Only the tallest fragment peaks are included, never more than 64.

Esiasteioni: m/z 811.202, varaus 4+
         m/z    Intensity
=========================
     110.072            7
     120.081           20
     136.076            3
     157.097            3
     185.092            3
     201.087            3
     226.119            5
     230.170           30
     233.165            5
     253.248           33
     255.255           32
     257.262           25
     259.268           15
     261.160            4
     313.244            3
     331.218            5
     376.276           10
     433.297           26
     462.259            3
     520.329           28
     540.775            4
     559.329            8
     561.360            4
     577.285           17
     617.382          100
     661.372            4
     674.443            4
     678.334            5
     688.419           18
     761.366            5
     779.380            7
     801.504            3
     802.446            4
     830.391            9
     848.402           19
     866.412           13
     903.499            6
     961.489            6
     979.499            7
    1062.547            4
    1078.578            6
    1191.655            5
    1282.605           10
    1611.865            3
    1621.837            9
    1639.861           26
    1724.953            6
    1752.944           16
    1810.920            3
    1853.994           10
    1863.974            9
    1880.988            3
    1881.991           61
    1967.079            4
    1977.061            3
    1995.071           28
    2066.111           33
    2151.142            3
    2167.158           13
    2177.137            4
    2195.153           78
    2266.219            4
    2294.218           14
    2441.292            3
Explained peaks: 376.28 [y1]; 433.30 [y2]; 520.33 [y3]; 617.38 [y4]; 688.42 [y5]; 801.50 [y6]; 331.22 [b1]; 462.26 [b2]; 577.29 [b3]; 678.33 [b4]; 779.38 [b5]; 866.41 [b6]; 979.50 [b7]; 1282.61 [b10]; 1639.86 [b11]; 1752.94 [b12]; 1881.99 [b13]; 1995.07 [b14]; 2066.11 [b15]; 2195.15 [b16]; 2294.22 [b17]; 2441.29 [b18]; 761.37 [b5-H2O]; 848.40 [b6-H2O]; 961.49 [b7-H2O]; 1621.84 [b11-H2O]; 1863.97 [b13-H2O]; 1977.06 [b14-H2O]; 2177.14 [b16-H2O]; 1611.87 [a11]; 1724.95 [a12]; 1853.99 [a13]; 1967.08 [a14]; 2167.16 [a16]; 2266.22 [a17]; 157.10 [int(PS-CO)]; 185.09 [int(PS)]; 201.09 [int(AE)]; 233.17 [int(FL-CO)]; 261.16 [int(FL)]; 661.37 [int(TSDK(+229.16))]; 120.08 [F immonium]; 230.17 [cleaved tag]
Possible sequences:
1) (+229.16)-TMDTTSLTSDK(+229.16)LELAEVFLAPSGK(+229.16) [99%]
Modifications: a TMT 6/10/11-plex tag on the N-terminus, a TMT 6/10/11-plex tag on K11 and a TMT 6/10/11-plex tag on K24
Molecular formula: C135[13C]12H244N29[15N]3O46S
Monoisotopic mass: 3240.7772 Da
Intensity explained: 79%
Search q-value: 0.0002
Residues whose order the peaks leave open: T8-D10

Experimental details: Sample source (organism): Lathyrus oleraceus subsp. oleraceus. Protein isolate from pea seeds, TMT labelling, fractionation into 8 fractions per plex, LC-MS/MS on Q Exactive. Experimental condition: material: seed protein isolate. Digestion of the proteins employed trypsin. Run on Q Exactive.